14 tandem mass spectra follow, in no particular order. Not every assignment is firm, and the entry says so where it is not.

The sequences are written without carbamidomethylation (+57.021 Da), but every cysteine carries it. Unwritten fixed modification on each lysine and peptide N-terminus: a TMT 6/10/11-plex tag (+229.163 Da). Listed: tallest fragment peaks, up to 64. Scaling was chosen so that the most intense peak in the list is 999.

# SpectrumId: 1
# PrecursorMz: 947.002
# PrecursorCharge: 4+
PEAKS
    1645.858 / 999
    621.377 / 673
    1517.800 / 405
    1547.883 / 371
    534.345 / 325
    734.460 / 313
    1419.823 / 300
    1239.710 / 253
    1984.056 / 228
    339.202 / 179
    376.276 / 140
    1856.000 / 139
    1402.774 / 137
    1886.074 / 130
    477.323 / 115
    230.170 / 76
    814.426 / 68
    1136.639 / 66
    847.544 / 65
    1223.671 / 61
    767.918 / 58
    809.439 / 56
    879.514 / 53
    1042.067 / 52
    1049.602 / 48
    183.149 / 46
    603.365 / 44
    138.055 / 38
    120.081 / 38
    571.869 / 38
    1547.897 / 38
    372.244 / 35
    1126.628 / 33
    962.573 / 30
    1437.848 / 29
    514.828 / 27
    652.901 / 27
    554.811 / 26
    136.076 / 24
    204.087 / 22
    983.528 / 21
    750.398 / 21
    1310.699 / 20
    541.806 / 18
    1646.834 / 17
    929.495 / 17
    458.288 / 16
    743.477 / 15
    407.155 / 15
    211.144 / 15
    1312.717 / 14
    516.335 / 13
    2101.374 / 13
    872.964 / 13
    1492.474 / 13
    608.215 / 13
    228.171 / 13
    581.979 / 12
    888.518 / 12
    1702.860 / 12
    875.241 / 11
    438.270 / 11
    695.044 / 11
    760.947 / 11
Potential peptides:
- SKS[Phospho]ATLLYDQPLQVFTGSSSSSDLISGTK (likely)
- S[Phospho]KSATLLYDQPLQVFTGSSSSSDLISGTK (unlikely)
Source protein: Erbin (ERBIN, Q96RT1) | Observed mass: 3783.979 Da
Peak labels for the leading candidate: b10 (1645.858), y4 (621.377), b9 (1517.800), b10-98 (1547.883), y3 (534.345), y5 (734.460), b9-98 (1419.823), b7 (1239.710), b13 (1984.056), QPL internal (339.202), y1 (376.276), b12 (1856.000), b8 (1402.774), b13-98 (1886.074), y2 (477.323), tag ion (230.170), b10-18(2+) (814.426), y9 (1136.639), y6 (847.544), y10 (1223.671), b12-98(2+) (879.514), b14(2+) (1042.067), y8 (1049.602), PL-28 internal (183.149), y4-18 (603.365), immonium F (120.081), b3-98(2+) (372.244), b6 (1126.628), y7 (962.573), b6-98(2+) (514.828), b8-98(2+) (652.901), b6-18(2+) (554.811), immonium Y (136.076), b13-18(2+) (983.528), b9-18(2+) (750.398), y11 (1310.699), b5-98(2+) (458.288), b3-98 (743.477), YDQ internal (407.155), PL internal (211.144), y3-18 (516.335), y15 (1702.860), PLQV internal (438.270)

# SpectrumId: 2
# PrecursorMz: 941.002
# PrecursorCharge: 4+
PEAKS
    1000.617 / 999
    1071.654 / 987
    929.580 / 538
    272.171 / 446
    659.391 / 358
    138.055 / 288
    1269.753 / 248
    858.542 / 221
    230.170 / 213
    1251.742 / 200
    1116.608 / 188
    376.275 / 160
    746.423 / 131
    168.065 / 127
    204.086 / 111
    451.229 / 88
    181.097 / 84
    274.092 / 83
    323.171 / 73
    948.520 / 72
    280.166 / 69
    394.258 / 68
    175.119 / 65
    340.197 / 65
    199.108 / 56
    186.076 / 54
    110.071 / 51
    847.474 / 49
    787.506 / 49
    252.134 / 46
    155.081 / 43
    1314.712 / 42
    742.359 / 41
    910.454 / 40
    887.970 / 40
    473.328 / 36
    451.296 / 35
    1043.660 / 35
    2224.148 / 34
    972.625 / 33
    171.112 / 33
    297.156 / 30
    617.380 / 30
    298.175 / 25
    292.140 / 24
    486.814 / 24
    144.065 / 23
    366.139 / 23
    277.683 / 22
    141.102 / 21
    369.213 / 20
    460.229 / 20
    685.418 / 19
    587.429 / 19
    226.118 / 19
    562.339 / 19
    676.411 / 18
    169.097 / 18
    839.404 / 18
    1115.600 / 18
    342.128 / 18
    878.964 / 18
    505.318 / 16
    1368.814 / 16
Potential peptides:
- KAEAAAAPTVAPGPAQPGHVS[Phospho]PTPATTSPGEK (probable)
Source protein: Numb-like protein (NUMBL, Q9Y6R0) | Observed mass: 3759.979 Da
Peak labels: b6 (1000.617), b7 (1071.654), b5 (929.580), y4 (659.391), b9 (1269.753), b4 (858.542), tag ion (230.170), b9-18 (1251.742), y9 (1116.608), y1 (376.275), y5 (746.423), PGPAQ internal (451.229), PT-18 internal (181.097), APGP internal (323.171), y7 (948.520), PTV-18 internal (280.166), b3(2+) (394.258), PT internal (199.108), immonium H (110.071), y6 (847.474), b3 (787.506), PGP internal (252.134), PG internal (155.081), y11 (1314.712), y20(3+) (742.359), a7 (1043.660), y21-98 (2224.148), a6 (972.625), VA internal (171.112), PAQ internal (297.156), PTV internal (298.175), PGH internal (292.140), AP-28 internal (141.102), APTV internal (369.213), b1 (587.429), QP internal (226.118), y3 (562.339), AP internal (169.097), y2 (505.318), b10 (1368.814)

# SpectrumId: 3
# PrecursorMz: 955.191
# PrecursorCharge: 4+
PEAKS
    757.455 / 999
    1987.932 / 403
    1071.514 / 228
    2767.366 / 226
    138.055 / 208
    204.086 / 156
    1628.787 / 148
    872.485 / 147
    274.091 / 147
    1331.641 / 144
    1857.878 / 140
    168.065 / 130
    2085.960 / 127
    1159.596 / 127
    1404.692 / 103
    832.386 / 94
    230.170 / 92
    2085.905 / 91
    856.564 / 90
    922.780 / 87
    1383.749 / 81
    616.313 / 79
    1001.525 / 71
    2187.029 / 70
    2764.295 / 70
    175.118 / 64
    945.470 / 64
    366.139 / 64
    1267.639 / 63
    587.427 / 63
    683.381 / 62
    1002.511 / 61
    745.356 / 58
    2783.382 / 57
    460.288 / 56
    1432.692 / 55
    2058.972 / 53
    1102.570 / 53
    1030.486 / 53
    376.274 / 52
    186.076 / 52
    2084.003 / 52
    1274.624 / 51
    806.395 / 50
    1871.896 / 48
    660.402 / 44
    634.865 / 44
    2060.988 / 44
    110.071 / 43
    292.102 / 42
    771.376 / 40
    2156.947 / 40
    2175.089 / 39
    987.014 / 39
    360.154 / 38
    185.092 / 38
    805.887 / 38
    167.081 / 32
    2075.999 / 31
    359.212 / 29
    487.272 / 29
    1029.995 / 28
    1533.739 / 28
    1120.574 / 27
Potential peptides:
- EQEESLGS[Phospho]PVHHSPFDAQTTGDGTEDPSLTALR (confident)
Source protein: Palmdelphin (PALMD, Q9NP74) | Observed mass: 3816.735 Da
Peak labels: y7 (757.455), b16-98 (1987.932), b8-98 (1071.514), b13-98 (1628.787), y8 (872.485), y13 (1331.641), y11 (1159.596), b11-98 (1404.692), b5 (832.386), tag ion (230.170), b16 (2085.905), b3 (616.313), y9 (1001.525), b18-98 (2187.029), y1 (175.118), b6 (945.470), b10-98 (1267.639), b4 (745.356), y4 (460.288), y14 (1432.692), b17-98 (2058.972), y10 (1102.570), y12 (1274.624), y6 (660.402), immonium H (110.071), b12-98(2+) (771.376), b17 (2156.947), PFD internal (360.154), SP internal (185.092), SP-18 internal (167.081), b1 (359.212), b2 (487.272), b17-98(2+) (1029.995), y15 (1533.739)

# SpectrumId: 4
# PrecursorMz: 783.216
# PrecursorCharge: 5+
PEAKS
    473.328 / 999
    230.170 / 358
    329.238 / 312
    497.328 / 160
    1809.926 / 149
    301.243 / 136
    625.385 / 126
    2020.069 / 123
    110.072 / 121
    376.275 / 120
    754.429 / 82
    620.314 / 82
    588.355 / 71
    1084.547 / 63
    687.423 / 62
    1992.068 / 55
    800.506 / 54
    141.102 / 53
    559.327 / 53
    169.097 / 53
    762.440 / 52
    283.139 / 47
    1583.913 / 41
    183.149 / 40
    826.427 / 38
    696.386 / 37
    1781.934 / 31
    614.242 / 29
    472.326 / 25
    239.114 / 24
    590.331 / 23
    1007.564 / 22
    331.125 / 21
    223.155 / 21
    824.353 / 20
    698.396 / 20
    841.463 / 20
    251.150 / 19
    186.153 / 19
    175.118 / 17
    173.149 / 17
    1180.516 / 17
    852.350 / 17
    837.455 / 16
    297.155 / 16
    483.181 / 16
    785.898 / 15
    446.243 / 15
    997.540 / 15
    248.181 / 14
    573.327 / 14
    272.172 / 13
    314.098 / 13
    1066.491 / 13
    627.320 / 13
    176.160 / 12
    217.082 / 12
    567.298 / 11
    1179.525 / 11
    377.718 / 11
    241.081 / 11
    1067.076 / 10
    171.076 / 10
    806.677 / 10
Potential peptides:
- VPAQESQDVSGSRPAAPLIGAPANSEDTHLVDPK (probable)
Source protein: Cyclin-dependent kinase inhibitor 1B (CDKN1B, P46527) | Observed mass: 3911.044 Da
Peak labels: y2 (473.328), tag ion (230.170), b1 (329.238), b3 (497.328), b16 (1809.926), a1 (301.243), b4 (625.385), b18 (2020.069), immonium H (110.072), y1 (376.275), b5 (754.429), y3 (588.355), b8 (1084.547), y4 (687.423), a18 (1992.068), y5 (800.506), PA-28 internal (141.102), PA internal (169.097), PAN internal (283.139), y13(2+) (826.427), a16 (1781.934), PANSED internal (614.242), TH internal (239.114), SQD internal (331.125), HL-28 internal (223.155), b6 (841.463), HL internal (251.150), PAQ internal (297.155), EDTH internal (483.181), b13(2+) (785.898), ES internal (217.082), b19(2+) (1067.076)

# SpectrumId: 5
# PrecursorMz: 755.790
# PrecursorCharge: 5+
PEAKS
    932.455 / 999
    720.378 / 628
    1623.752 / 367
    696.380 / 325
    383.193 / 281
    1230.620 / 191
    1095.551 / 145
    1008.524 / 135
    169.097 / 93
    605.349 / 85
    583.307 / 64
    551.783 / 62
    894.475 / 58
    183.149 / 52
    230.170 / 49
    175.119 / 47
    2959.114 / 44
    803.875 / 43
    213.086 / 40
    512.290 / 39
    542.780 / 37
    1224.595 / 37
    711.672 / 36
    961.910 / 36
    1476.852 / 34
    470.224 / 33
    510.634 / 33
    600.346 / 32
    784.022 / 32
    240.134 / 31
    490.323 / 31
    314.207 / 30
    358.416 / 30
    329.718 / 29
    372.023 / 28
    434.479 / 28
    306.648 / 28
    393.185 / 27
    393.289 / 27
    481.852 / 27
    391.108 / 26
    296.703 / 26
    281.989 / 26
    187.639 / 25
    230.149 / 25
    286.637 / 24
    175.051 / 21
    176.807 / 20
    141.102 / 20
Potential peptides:
- LFDDPDLGGAIPLGDSLLLPAACESGGPTPSLSHR (probable)
Source protein: HCLS1-binding protein 3 (HS1BP3, Q53T59) | Observed mass: 3773.914 Da
Peak labels: b6 (932.455), b4 (720.378), y16 (1623.752), y6 (696.380), PDLG internal (383.193), b10 (1230.620), y11 (1095.551), y10 (1008.524), PA internal (169.097), b3 (605.349), PLGDSL internal (583.307), y8 (894.475), tag ion (230.170), y1 (175.119), y16-17(2+) (803.875), DP internal (213.086), y4 (512.290), y12 (1224.595), PLGDS internal (470.224), PAA internal (240.134), b2 (490.323), SLL internal (314.207), PA-28 internal (141.102)

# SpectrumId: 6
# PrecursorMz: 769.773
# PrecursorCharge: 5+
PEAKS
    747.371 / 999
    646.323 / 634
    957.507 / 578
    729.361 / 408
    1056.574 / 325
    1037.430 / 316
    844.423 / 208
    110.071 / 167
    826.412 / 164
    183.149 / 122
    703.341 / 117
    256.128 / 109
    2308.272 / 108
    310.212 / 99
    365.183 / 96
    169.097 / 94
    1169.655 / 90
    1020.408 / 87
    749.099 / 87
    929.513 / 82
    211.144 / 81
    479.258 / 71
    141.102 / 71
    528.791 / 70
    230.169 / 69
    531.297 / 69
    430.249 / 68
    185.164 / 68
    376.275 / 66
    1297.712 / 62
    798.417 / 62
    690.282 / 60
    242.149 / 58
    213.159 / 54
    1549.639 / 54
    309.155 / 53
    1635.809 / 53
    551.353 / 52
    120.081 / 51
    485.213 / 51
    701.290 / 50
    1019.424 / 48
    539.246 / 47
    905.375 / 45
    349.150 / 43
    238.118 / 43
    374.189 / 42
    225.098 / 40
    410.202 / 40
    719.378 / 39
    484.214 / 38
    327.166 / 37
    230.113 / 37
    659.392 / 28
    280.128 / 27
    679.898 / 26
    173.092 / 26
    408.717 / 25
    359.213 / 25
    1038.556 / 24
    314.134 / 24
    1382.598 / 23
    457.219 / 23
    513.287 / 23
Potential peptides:
- EATDTPIVIQPASATETTQLTADSHPSYHTDGFN (probable)
Source protein: DnaJ homolog subfamily C member 5 (DNAJC5, Q9H3Z4) | Observed mass: 3843.829 Da
Peak labels: b5 (747.371), b4 (646.323), b7 (957.507), b5-18 (729.361), b8 (1056.574), y9 (1037.430), b6 (844.423), immonium H (110.071), b6-18 (826.412), PI-28 internal (183.149), PAS internal (256.128), PIV internal (310.212), PA internal (169.097), b9 (1169.655), y9-17 (1020.408), a7 (929.513), PI internal (211.144), PA-28 internal (141.102), tag ion (230.169), b3 (531.297), b2 (430.249), IV-28 internal (185.164), b10 (1297.712), y6 (690.282), IQ internal (242.149), IV internal (213.159), PIVIQ internal (551.353), immonium F (120.081), HPSY internal (485.213), PSYHTD internal (701.290), y9-18 (1019.424), PAS-18 internal (238.118), SH internal (225.098), a5 (719.378), PASA internal (327.166), TQ internal (230.113), y2 (280.128), AT internal (173.092), b1 (359.213), b8-18 (1038.556), DTP internal (314.134), b3-18 (513.287)

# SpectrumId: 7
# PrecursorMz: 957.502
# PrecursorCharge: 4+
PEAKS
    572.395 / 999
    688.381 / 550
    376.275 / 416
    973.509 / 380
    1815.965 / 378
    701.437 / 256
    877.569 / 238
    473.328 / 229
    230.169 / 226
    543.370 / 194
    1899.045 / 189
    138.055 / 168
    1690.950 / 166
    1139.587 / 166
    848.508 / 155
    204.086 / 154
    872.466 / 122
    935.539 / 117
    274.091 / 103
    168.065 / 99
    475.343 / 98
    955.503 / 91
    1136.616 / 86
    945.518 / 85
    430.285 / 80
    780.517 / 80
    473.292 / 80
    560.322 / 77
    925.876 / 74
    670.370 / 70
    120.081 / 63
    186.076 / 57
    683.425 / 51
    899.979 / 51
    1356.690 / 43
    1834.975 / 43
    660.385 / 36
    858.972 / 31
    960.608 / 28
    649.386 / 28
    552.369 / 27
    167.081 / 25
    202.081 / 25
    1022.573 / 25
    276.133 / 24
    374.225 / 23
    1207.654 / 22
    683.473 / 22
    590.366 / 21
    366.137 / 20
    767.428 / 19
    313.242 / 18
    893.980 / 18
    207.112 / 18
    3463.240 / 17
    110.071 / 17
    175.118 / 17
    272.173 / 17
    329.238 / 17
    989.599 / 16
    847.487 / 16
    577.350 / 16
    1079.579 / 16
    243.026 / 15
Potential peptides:
- GSVSQPSTPS[Phospho]PPKPTGIFQTSANSSFEPVK (probable)
Source protein: Protein transport protein Sec16A (SEC16A, O15027) | Observed mass: 3825.979 Da
Peak labels: y3 (572.395), b5 (688.381), y1 (376.275), b8 (973.509), y4 (701.437), tag ion (230.169), b13-98 (1690.950), b10-98 (1139.587), y5 (848.508), b7 (872.466), y6 (935.539), y2 (475.343), b8-18 (955.503), y8 (1136.616), a8 (945.518), b3 (473.292), b4 (560.322), b5-18 (670.370), immonium F (120.081), y4-18 (683.425), a5 (660.385), PPK internal (552.369), NS internal (202.081), y7 (1022.573), FQ internal (276.133), b2 (374.225), y9 (1207.654), b6-18 (767.428)

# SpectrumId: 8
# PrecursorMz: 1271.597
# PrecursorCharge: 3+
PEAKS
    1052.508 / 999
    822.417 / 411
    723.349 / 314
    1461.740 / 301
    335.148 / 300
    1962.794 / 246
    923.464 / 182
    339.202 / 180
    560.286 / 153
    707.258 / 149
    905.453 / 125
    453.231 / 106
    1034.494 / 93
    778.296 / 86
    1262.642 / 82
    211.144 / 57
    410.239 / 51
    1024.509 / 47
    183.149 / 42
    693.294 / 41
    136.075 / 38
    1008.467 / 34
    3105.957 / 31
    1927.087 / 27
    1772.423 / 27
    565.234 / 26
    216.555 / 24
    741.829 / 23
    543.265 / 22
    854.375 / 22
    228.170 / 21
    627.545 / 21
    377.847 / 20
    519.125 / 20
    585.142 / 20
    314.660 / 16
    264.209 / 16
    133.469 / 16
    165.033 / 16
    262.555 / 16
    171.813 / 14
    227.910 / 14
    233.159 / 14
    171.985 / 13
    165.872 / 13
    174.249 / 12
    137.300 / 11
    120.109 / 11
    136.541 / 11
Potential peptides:
- NSEYVTEPIQAYIIPSGDAHQSEYIAPCDCR (probable)
Source protein: Xaa-Pro aminopeptidase 1 (XPNPEP1, Q9NQW7) | Observed mass: 3811.769 Da
Peak labels: b7 (1052.508), b5 (822.417), b4 (723.349), b11 (1461.740), y2 (335.148), y17 (1962.794), b6 (923.464), PIQ internal (339.202), b3 (560.286), y5 (707.258), b6-18 (905.453), b7-18 (1034.494), y6 (778.296), b9 (1262.642), PI internal (211.144), PIQA internal (410.239), a7 (1024.509), PI-28 internal (183.149), immonium Y (136.075), PSGDAH internal (565.234), b3-17 (543.265)

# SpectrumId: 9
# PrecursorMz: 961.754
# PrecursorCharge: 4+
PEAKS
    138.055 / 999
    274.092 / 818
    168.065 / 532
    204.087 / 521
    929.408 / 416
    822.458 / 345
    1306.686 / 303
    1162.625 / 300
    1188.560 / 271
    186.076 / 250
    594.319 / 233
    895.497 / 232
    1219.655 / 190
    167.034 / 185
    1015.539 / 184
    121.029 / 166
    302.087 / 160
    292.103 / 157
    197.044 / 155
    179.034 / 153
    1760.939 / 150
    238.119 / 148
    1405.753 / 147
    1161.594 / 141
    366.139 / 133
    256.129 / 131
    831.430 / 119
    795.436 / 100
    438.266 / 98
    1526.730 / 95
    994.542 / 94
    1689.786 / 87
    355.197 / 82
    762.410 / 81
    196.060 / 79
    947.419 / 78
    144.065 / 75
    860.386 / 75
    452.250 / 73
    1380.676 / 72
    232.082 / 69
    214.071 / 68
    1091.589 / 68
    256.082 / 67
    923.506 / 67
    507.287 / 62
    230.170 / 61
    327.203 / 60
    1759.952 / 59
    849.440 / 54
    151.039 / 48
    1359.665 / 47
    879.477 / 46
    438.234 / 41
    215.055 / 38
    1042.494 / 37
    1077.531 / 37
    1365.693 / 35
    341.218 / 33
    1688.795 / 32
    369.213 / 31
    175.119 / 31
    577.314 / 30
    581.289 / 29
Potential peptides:
- AHSS[Phospho]PASLQLGAVSPGTLTPTGVVSGPAATPTAQHLR (possible)
- AHS[Phospho]SPASLQLGAVSPGTLTPTGVVSGPAATPTAQHLR (unlikely)
Source protein: Transcriptional coactivator YAP1 (YAP1, P46937) | Observed mass: 3842.987 Da
Peak labels for the leading candidate: b7-18 (929.408), y7 (822.458), y13 (1306.686), y11 (1162.625), b9 (1188.560), b4-98 (594.319), y12 (1219.655), PAS-18 internal (238.119), y14 (1405.753), b22-18(2+) (1161.594), PAS internal (256.129), b2 (438.266), y9 (994.542), AVSP internal (355.197), b6-98 (762.410), b7 (947.419), b6 (860.386), y8 (923.506), b3-18 (507.287), tag ion (230.170), y18 (1759.952), b7-98 (849.440), PAATP internal (438.234), b8-18 (1042.494), LGAV internal (341.218), PASL internal (369.213), y1 (175.119)

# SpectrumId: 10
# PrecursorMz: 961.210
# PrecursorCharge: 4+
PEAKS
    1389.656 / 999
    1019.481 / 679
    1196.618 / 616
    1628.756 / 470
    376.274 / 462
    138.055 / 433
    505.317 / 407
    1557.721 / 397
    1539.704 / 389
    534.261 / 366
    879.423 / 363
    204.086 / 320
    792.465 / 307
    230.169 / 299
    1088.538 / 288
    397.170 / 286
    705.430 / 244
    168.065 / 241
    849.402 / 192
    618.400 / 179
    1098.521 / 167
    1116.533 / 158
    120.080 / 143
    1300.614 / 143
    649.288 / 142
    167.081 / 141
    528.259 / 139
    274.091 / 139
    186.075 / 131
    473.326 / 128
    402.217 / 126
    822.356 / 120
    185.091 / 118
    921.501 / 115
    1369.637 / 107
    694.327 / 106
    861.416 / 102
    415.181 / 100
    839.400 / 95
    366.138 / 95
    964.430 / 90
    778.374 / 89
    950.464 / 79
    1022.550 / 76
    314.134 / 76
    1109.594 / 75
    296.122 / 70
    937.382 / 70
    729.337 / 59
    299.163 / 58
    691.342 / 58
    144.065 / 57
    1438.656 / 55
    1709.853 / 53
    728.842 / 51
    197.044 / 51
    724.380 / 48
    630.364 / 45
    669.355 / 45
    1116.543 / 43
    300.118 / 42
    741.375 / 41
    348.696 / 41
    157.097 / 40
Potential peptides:
- ESASSSTAS[Phospho]PPSSSTAIFQPSETVSSTESSLEK (probable)
Source protein: Thyrotroph embryonic factor (TEF, Q10587) | Observed mass: 3840.811 Da
Peak labels: b9-98 (1019.481), y9 (1196.618), y1 (376.274), y2 (505.317), b7 (879.423), y5 (792.465), tag ion (230.169), y4 (705.430), y3 (618.400), b10-98 (1116.533), immonium F (120.080), b12-98 (1300.614), y6 (921.501), b7-18 (861.416), PSET internal (415.181), b6 (778.374), b8 (950.464), y7 (1022.550), PSE internal (314.134), y8 (1109.594), PSE-18 internal (296.122), b5 (691.342), y14 (1709.853)

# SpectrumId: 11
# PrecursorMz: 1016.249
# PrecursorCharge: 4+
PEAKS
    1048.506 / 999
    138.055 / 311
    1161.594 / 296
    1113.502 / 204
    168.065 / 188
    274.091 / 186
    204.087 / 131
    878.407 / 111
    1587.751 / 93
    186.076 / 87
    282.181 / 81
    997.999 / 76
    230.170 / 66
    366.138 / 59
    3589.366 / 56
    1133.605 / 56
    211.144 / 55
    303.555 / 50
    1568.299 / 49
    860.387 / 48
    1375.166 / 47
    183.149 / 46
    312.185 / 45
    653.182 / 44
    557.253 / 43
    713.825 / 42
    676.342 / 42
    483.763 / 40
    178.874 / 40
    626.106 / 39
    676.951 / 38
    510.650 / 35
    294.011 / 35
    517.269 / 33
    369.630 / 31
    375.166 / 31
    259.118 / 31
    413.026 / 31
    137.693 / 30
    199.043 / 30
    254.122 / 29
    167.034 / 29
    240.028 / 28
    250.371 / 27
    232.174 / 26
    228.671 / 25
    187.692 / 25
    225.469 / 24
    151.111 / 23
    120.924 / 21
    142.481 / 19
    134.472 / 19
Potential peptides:
- ENSGSSSIGIPIAVPTPS[Phospho]PPTIGPAPGSAPGSQYGTM[Oxidation]TR (unlikely)
- ENSGSSSIGIPIAVPT[Phospho]PSPPTIGPAPGSAPGSQYGTM[Oxidation]TR (unlikely)
- ENSGSSSIGIPIAVPTPSPPTIGPAPGS[Phospho]APGSQYGTM[Oxidation]TR (unlikely)
Observed mass: 4060.967 Da
Peak labels for the leading candidate: b9 (1048.506), b10 (1161.594), y10 (1113.502), b7 (878.407), PIA internal (282.181), tag ion (230.170), a10 (1133.605), IP internal (211.144), b7-18 (860.387), IP-28 internal (183.149), y10(2+) (557.253), y5-64 (517.269)

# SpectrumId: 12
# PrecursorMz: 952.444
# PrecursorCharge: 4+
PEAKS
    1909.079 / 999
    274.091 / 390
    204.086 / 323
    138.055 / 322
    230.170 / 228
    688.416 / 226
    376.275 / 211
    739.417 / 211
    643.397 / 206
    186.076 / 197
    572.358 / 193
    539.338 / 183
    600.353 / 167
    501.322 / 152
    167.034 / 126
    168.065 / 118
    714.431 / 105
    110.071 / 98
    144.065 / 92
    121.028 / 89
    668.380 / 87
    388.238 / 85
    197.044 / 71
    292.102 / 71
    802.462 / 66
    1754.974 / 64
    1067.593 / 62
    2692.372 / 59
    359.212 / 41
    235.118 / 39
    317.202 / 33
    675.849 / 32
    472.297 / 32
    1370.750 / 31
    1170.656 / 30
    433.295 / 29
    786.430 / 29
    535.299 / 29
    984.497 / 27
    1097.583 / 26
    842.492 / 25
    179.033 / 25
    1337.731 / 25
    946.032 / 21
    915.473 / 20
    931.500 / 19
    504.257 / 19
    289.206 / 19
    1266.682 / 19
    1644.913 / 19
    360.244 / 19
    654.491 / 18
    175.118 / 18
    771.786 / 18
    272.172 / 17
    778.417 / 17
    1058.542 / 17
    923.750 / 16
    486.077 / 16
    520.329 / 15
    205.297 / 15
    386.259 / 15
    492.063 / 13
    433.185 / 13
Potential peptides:
- EIQWES[Phospho]LTTSAAEGAHPS[Phospho]PLM[Oxidation]PHENPASGK (unlikely)
- EIQWES[Phospho]LTTS[Phospho]AAEGAHPSPLM[Oxidation]PHENPASGK (unlikely)
- EIQWESLTTS[Phospho]AAEGAHPS[Phospho]PLM[Oxidation]PHENPASGK (unlikely)
- EIQWESLTT[Phospho]SAAEGAHPS[Phospho]PLM[Oxidation]PHENPASGK (unlikely)
Observed mass: 3805.747 Da
Peak labels for the leading candidate: tag ion (230.170), y5 (688.416), y1 (376.275), a3 (572.358), b3 (600.353), immonium H (110.071), y6 (802.462), b1 (359.212), b2 (472.297), y2 (433.295), b4 (786.430), b6-98 (984.497), b7-98 (1097.583), b5 (915.473), y7 (931.500), y3 (520.329)

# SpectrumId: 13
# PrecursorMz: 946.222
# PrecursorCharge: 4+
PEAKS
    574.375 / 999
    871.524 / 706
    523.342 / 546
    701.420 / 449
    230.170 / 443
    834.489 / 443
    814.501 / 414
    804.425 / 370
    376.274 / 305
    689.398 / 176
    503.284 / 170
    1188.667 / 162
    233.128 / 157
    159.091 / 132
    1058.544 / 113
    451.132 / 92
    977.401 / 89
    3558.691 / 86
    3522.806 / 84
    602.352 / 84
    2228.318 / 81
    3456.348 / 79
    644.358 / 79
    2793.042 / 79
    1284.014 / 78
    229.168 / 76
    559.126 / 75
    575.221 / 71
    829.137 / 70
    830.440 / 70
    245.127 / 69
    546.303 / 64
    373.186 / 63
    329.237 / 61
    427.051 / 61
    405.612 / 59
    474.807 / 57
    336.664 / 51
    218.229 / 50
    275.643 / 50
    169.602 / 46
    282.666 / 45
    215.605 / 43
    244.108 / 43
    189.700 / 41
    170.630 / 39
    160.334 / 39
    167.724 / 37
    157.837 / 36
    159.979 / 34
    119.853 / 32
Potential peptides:
- LCVVLGPYGPEWQENPYPFQCTIDDPTK (probable)
Source protein: Sorting nexin-18 (SNX18, Q96RF0) | Observed mass: 3780.859 Da
Peak labels: y3 (574.375), b6 (871.524), b4 (701.420), tag ion (230.170), b5 (814.501), y5 (804.425), y1 (376.274), y4 (689.398), b2 (503.284), b9 (1188.667), immonium W (159.091), b3 (602.352), PF internal (245.127), PFQ internal (373.186)

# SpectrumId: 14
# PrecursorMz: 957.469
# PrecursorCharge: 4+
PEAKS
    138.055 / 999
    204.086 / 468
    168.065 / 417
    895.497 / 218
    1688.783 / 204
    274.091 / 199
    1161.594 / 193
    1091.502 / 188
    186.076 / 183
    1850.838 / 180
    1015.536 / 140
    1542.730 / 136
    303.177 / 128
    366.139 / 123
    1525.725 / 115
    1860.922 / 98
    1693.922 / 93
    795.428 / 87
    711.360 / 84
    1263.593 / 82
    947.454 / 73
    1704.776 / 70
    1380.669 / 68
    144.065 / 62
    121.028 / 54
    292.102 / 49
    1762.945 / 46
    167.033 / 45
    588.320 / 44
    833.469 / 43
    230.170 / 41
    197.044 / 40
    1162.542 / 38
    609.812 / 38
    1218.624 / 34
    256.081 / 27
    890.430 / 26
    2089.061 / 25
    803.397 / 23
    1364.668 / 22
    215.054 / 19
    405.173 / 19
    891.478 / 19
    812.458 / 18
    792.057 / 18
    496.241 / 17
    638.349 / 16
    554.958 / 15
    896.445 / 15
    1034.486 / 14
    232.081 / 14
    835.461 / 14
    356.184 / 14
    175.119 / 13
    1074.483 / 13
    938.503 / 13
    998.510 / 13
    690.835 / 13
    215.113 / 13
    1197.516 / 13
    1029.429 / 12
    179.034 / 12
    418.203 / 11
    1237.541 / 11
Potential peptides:
- TSSHS[Phospho]PIKNTAESPISESTATAGSGSSANLDAGR (possible)
- TSS[Phospho]HSPIKNTAESPISESTATAGSGSSANLDAGR (unlikely)
- T[Phospho]SSHSPIKNTAESPISESTATAGSGSSANLDAGR (unlikely)
- TS[Phospho]SHSPIKNTAESPISESTATAGSGSSANLDAGR (unlikely)
Source protein: NHS-like protein 2 (NHSL2, Q5HYW2) | Observed mass: 3825.847 Da
Peak labels for the leading candidate: y12 (1091.502), y3 (303.177), b13-18 (1860.922), b12-98 (1693.922), b5-98 (711.360), y14 (1263.593), y10 (947.454), tag ion (230.170), y13 (1162.542), y9 (890.430), b15 (2089.061), y8 (803.397), b5(2+) (405.173), b11(3+) (554.958), b12(2+) (896.445), y11 (1034.486), b5-98(2+) (356.184), y1 (175.119), y12-17 (1074.483), y2-17 (215.113), y4 (418.203)

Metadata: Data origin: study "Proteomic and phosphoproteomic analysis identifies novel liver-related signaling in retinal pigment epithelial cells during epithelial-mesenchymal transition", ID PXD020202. The biological source of the sample is Homo sapiens. Urea lysis, reduction/alkylation, trypsin digestion, TMT 10-plex labelling, high-pH reversed-phase fractionation (24 global, 12 Fe3+-IMAC phospho fractions), nano C18 LC on Q Exactive, data-dependent HCD top 12. The proteins were cleaved with trypsin. Acquisition was done on Q Exactive. These are deconvoluted peaks, so an ion of higher charge, the precursor included, can appear at its 1+ m/z.